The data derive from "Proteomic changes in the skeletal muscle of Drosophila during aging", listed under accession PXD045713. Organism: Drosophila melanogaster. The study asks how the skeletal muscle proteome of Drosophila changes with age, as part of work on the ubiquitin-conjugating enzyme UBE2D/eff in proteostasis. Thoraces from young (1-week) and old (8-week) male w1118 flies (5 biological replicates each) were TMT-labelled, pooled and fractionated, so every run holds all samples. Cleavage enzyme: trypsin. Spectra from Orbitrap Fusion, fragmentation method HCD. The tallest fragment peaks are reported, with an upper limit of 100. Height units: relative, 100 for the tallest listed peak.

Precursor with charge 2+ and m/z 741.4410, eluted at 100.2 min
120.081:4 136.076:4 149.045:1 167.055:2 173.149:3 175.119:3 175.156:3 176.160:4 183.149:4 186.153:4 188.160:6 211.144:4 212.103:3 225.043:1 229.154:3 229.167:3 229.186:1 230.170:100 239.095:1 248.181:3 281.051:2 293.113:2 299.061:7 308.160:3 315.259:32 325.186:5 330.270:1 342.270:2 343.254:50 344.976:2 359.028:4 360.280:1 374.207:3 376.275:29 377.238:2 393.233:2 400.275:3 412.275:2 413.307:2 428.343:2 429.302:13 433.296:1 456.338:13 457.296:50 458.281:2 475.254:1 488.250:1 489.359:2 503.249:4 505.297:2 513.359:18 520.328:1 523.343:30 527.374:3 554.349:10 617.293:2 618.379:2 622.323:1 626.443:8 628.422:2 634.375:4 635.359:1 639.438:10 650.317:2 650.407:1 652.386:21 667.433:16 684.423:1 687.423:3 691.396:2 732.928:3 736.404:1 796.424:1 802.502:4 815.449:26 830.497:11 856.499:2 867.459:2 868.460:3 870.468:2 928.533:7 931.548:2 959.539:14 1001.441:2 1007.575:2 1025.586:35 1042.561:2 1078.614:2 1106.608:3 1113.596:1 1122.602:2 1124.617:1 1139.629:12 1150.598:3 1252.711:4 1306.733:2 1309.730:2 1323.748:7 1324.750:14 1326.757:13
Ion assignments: {"y1 +K[TMT6plex]": 376.275, "y2 +F": 523.343, "y3 +E": 652.386, "y4 +Y": 815.449, "y5 +L": 928.533, "y6 +P": 1025.586, "y7 +N": 1139.629, "b1 +[TMT6plex]-L": 343.254, "b2 +N": 457.296, "b3 +P": 554.349, "b4 +L": 667.433, "b5 +Y": 830.497, "b6 +E": 959.539, "b7 +F": 1106.608, "y3-H2O": 634.375, "y3-NH3": 635.359, "y6-H2O": 1007.575, "y7-NH3": 1122.602, "b4-NH3": 650.407, "a1": 315.259, "a2": 429.302, "a4": 639.438, "a5": 802.502, "a6": 931.548, "a7": 1078.614, "precursor-NH3^2": 732.928, "int(PL-CO)": 183.149, "int(PL)": 211.144, "int(NP)": 212.103, "int(YE)": 293.113, "int(NPL)": 325.186, "int(PLY)": 374.207, "int(NPLY)": 488.250, "int(PLYE)": 503.249, "int(PLYEF)": 650.317, "imm(F)": 120.081, "imm(Y)": 136.076, "tag ion": 230.170}
Sequences that fit:
* [TMT6plex]-LNPLYEFK[TMT6plex]: almost certain, 99%
PTMs: a TMT 6/10/11-plex tag on the N-terminus and a TMT 6/10/11-plex tag on K8
Formula: C66[13C]8H114N12[15N]2O17
Monoisotopic mass: 1480.8695 Da
Share of listed intensity explained: 72%
Bond coverage: 7 of 7
Precursor neutral mass: 1480.867 Da
Residues whose order the peaks leave open: none